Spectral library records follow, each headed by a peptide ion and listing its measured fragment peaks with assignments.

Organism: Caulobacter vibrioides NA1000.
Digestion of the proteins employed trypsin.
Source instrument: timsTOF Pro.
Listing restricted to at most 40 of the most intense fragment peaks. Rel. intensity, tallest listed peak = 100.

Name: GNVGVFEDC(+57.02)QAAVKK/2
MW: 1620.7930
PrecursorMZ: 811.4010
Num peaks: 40
271.140 9 b3
275.206 2 y2
283.136 3
300.168 3
311.132 8 b4-NH3
328.161 10 b4
329.154 4
336.151 3
365.180 3
374.275 10 y3
399.233 5 a5
410.200 7 b5-NH3
411.214 4
427.223 5
427.234 5 b5
516.346 4 y5
539.261 3
546.299 6
557.271 3 b6-NH3
676.240 3
677.840 6
704.340 3
725.869 5 y13++
726.384 5
783.405 2
784.410 3
794.378 2
802.897 6 parent-NH3++
804.429 9 y7
822.309 4
904.351 4
919.462 14 y8
921.374 4
1048.503 6 y9
1049.507 6 y9 13C
1195.574 39 y10
1293.629 3
1351.669 39 y12
1584.827 14
1621.800 100 parent
Assignment confidence: 99%